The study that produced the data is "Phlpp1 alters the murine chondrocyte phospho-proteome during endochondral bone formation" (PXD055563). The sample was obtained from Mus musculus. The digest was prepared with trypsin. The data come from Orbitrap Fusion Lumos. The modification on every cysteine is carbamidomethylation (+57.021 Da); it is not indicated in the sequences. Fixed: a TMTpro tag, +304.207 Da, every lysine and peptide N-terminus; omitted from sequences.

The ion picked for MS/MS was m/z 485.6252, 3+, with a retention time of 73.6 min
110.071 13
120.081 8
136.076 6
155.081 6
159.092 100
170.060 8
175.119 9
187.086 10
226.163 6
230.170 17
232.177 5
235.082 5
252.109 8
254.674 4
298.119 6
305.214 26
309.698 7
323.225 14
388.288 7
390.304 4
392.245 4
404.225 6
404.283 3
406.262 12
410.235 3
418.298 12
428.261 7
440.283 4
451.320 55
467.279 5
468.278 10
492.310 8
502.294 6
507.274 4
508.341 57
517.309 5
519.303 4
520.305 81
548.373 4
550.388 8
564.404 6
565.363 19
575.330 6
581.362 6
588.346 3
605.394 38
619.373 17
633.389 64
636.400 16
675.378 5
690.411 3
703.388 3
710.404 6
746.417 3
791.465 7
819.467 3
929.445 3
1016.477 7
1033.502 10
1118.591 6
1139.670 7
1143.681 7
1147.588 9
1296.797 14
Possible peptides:
- TNLWQGK: 0.99
PTMs: only the fixed ones | Matched intensity: 59% | Cleavages seen: 6 of 6 | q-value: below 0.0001 | Protein's organism: Mus musculus
Assigned peaks:
110.071 13 unknown
120.081 8 unknown
136.076 6 unknown
155.081 6 unknown
159.092 100 Imm-W
170.060 8 unknown
175.119 9 unknown
187.086 10 unknown
226.163 6 y1^2+
230.170 17 unknown
232.177 5 unknown
235.082 5 unknown
252.109 8 unknown
254.674 4 y2^2+
298.119 6 unknown
305.214 26 whole tag
309.698 7 unknown
323.225 14 unknown
388.288 7 unknown
390.304 4 unknown
392.245 4 unknown
404.225 6 unknown
404.283 3 unknown
406.262 12 b1
410.235 3 unknown
418.298 12 unknown
428.261 7 unknown
440.283 4 unknown
451.320 55 y1
467.279 5 unknown
468.278 10 unknown
492.310 8 a2
502.294 6 b2-H2O
507.274 4 unknown
508.341 57 y2
517.309 5 unknown
519.303 4 unknown
520.305 81 b2
548.373 4 unknown
550.388 8 unknown
564.404 6 unknown
565.363 19 unknown
575.330 6 unknown
581.362 6 unknown
588.346 3 unknown
605.394 38 a3
619.373 17 y3-NH3
633.389 64 b3
636.400 16 y3
675.378 5 unknown
690.411 3 unknown
703.388 3 unknown
710.404 6 unknown
746.417 3 unknown
791.465 7 unknown
819.467 3 b4
929.445 3 unknown
1016.477 7 unknown
1033.502 10 unknown
1118.591 6 unknown
1139.670 7 unknown
1143.681 7 unknown
1147.588 9 unknown
1296.797 14 unknown